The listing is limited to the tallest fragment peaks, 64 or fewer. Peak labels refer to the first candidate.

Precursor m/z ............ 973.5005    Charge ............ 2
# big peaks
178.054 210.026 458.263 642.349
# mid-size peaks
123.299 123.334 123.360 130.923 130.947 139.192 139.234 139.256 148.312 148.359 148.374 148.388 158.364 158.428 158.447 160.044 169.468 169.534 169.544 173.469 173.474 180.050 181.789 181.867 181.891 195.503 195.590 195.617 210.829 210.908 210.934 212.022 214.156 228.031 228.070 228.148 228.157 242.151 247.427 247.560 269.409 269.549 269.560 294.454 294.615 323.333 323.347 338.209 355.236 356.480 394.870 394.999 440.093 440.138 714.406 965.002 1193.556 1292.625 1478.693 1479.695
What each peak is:
- y4, 458.26
- y6, 642.35
- y10, 1193.56
- y11, 1292.63
- y13, 1478.69
- b2, 242.15
- b3, 355.24
- b3-NH3, 338.21
- a2, 214.16
- y13 M+1, 1479.70
Likeliest peptide: QLLLDAVC(cam)DYLPSPVDK
Posterior probability: 90%
PTMs: carbamidomethylation on C8
Monoisotopic mass: 1944.9867 Da
Matched intensity: 22%
Cleavages seen: 7 of 16
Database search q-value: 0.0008
Source protein: Elongation factor G (fusA, Q1Q141)
Taxon: Kuenenia stuttgartiensis
Neutral mass: 1944.986 Da
Peptide ends: one end was not made by the enzyme
Order not shown by the fragments: Q1-L2, D5-A6, C8-L11, P12-S13, P14-K17

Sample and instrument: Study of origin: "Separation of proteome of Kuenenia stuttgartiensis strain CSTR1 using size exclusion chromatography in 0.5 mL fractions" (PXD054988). Source species: Candidatus Kuenenia stuttgartensis. Sample details: run type: fraction series; strain: CSTR1; material: cell extract; extract: size exclusion fraction F17 (0.5 mL); fraction: F17. The proteins had been digested by trypsin. How were the spectra acquired? On Orbitrap Fusion, using HCD.